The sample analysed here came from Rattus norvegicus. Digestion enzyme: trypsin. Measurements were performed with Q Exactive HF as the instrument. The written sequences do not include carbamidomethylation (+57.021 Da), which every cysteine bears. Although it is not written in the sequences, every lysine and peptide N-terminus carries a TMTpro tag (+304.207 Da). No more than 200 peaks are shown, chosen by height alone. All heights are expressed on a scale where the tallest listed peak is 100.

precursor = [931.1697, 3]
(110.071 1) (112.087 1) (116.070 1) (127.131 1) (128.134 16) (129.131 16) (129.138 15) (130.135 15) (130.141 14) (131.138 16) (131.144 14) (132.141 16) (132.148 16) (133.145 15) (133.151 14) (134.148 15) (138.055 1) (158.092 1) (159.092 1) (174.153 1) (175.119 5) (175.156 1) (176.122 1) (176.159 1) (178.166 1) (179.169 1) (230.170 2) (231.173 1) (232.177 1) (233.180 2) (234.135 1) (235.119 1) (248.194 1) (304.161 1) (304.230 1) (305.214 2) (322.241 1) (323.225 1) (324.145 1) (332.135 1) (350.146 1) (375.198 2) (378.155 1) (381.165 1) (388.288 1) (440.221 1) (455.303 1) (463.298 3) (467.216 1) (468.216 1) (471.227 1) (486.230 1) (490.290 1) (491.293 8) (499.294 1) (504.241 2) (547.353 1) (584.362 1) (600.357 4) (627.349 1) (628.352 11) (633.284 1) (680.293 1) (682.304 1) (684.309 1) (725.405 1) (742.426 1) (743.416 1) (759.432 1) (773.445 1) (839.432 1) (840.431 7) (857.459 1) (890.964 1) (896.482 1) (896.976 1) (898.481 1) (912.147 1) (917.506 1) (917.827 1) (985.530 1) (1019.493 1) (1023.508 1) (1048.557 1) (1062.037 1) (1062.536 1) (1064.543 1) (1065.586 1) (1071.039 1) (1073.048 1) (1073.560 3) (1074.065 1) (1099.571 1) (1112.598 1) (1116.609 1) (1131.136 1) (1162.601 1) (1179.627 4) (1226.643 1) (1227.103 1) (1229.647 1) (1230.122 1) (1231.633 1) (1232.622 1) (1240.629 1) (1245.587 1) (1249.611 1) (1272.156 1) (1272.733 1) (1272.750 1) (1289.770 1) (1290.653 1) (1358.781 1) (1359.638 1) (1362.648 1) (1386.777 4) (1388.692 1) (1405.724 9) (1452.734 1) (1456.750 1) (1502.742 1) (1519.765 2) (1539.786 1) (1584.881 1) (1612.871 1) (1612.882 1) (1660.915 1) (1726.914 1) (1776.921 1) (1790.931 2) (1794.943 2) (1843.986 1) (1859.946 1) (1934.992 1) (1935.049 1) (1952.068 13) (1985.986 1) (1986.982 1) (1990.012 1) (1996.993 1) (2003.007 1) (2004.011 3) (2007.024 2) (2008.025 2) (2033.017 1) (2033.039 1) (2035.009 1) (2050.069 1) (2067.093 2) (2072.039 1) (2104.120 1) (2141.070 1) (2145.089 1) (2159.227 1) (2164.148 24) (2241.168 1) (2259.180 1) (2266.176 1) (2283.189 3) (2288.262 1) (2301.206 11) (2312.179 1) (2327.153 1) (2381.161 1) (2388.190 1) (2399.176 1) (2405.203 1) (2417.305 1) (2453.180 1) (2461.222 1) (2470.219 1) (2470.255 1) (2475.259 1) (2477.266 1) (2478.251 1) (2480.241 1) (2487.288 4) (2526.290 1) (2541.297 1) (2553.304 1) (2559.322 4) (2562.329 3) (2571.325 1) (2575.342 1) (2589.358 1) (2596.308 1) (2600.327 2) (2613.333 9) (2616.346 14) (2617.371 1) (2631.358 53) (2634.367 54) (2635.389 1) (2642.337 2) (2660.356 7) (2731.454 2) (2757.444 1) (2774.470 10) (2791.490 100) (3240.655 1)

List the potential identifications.
WHPDKNPENKEEAER
How sure: 99%

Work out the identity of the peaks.
2791.490 precursor | 2164.148 y13 | 132.141 reporter ion | 129.131 reporter ion | 132.148 reporter ion | 128.134 reporter ion | 131.138 reporter ion | 130.135 reporter ion | 134.148 reporter ion | 133.145 reporter ion | 129.138 reporter ion | 133.151 reporter ion | 131.144 reporter ion | 130.141 reporter ion | 1952.068 y11 | 2301.206 y14 | 628.352 b2 | 1405.724 y9 | 491.293 b1 | 840.431 b4 | 175.119 y1 | 1386.777 b6 | 1179.627 y7 | 600.357 a2 | 2283.189 y14-H2O | 463.298 a1 | 2067.093 y12 | 375.198 y3 | 305.214 whole tag | 1519.765 y10 | 504.241 y4 | 2288.262 b11 | 2417.305 b12 | 1065.586 y6 | 1502.742 y10-NH3 | 759.432 internal PDKN | 2050.069 y12-NH3 | 633.284 y5 | 110.071 imm H | 1162.601 y7-NH3 | 1272.733 b5 | 1612.871 b8 | 1935.049 y11-NH3 | 1358.781 a6 | 1388.692 y9-NH3 | 304.161 y2 | 1290.653 y8-H2O | 1726.914 b9 | 985.530 internal PDKNPE | 2159.227 b10 | 350.146 internal HPD | 176.122 y1 M+1 | 725.405 b3 | 112.087 imm R-NH3 | 158.092 y1-NH3 | 127.131 reporter ion | 159.092 imm W | 1584.881 a8 | 486.230 y4-H2O | 1048.557 y6-NH3 | 773.445 internal KNPE

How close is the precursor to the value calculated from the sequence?
The computed m/z is 931.1696; the error is therefore +0.1 ppm.

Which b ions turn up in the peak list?
b1, b2, b3, b4, b5, b6, b8, b9, b10, b11 and b12.

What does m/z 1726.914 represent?
The peak at m/z 1726.914 is assigned to b9, which represents the first 9 residues (WHPDKNPEN), charge 1+.

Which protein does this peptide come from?
DnaJ homolog subfamily B member 6 (Dnajb6, Q6AYU3), residues 30 to 44; the same sequence is also encoded elsewhere (other genes: 3).